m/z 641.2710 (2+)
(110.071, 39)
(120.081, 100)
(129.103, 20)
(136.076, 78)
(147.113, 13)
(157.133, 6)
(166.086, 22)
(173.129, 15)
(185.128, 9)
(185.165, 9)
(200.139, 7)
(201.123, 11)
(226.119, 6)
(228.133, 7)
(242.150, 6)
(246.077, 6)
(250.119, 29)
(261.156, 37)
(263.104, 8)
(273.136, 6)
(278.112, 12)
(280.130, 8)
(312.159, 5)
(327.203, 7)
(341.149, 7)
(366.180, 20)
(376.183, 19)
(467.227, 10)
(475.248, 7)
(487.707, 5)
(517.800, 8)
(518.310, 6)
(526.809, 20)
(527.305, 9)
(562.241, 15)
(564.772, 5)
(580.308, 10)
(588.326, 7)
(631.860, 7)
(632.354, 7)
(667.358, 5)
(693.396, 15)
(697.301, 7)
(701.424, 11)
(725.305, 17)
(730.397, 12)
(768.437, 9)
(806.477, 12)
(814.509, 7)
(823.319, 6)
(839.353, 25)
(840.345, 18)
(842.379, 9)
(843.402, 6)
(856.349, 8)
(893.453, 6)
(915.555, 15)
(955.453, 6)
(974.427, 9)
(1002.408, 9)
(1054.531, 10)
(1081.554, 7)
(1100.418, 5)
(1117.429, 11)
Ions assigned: 166.086: y1 +F | 280.130: y2 +N | 278.112: b2 +NY | 562.241: b4 +FH | 725.305: b5 +Y | 839.353: b6 +N | 1002.408: b7 +Y | 263.104: y2-NH3 | 840.345: y6-NH3 | 250.119: a2 | 110.071: imm(H) | 120.081: imm(F) | 136.076: imm(Y)
Possible identities:
  NYFHYNYNF (prob. 0.99)
Modifications: none
Molecular formula: C63H72N14O16
Explained intensity: 43%
Bond coverage: 6 of 8
Organism: Rattus norvegicus

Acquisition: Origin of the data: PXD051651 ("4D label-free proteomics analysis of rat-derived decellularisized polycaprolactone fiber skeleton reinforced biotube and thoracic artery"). The sample under study is from Rattus norvegicus. Protease used: trypsin. How were the spectra acquired? On Orbitrap Fusion, using HCD.